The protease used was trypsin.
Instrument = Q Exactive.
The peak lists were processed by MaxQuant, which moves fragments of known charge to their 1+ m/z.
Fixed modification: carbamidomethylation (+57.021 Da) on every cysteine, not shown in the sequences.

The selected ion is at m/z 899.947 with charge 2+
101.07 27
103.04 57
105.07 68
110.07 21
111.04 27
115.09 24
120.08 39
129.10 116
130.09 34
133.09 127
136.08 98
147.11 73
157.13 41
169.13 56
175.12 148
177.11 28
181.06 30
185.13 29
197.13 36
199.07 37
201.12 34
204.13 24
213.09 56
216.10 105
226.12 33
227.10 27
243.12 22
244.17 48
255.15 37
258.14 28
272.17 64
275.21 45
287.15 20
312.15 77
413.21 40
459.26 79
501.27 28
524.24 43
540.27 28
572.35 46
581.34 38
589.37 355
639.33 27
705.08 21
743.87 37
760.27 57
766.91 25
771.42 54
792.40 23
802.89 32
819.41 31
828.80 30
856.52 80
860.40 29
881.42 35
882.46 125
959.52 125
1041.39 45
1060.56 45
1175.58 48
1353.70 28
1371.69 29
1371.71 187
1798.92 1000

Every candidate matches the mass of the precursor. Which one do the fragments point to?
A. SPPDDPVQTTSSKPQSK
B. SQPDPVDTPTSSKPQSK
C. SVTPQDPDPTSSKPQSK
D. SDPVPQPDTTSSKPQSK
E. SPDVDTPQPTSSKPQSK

B. Counting the matched b and y ions gives 2 for A, 8 for B, 3 for C, 3 for D and 3 for E.

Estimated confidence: high
Fragment matches:
imm. Q: 101.07
y1-H2O: 129.10
y1-NH3: 130.09
y1: 147.11
b2-NH3: 199.07
b2: 216.10
y4: 459.26
y14++: 743.87
y15++: 792.40
y9: 959.52
y10: 1060.56
y13-H2O: 1353.70
y13: 1371.71